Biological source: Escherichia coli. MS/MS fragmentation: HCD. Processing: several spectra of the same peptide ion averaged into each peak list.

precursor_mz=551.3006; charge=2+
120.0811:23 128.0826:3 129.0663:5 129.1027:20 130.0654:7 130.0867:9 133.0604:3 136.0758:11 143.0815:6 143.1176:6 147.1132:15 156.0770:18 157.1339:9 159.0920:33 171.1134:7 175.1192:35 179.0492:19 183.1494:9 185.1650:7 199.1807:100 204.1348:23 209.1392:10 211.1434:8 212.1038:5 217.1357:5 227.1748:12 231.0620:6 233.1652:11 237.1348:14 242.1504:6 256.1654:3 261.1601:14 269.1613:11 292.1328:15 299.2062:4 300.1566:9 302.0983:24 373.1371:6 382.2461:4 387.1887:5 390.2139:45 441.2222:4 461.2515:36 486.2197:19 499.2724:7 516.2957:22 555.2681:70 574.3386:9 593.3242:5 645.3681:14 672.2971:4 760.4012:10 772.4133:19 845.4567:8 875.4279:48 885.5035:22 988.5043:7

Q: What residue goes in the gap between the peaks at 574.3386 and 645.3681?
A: That is a gap of 71.0295, so it matches alanine (A) (residue mass 71.0371).

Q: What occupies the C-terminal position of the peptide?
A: Residue: lysine (K).

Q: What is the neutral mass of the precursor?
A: 1100.587 Da, found by subtracting 1.00728 from the m/z and multiplying the difference by 2.

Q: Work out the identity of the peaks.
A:
ion	m/z
y1+ +K	147.1132
y2+ +G	204.1348
y3+ +W	390.2139
y4+ +A	461.2515
y5+ +I	574.3386
y6+ +A	645.3681
y7+ +D	760.4012
y8+ +D	875.4279
y9+ +I	988.5043
b2+ +LI	227.1748
y1-H2O+	129.1027
y1-NH3+	130.0867
a2+	199.1807
int DD	231.0620
int AIA	256.1654
int DAI	300.1566
int DDA	302.0983
W immonium	159.0920

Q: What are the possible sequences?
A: LIDDAIAWGK - 0.99

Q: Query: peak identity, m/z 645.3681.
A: Peak at m/z 645.3681, assigned y6+: the last 6 residues (AIAWGK), charge 1+.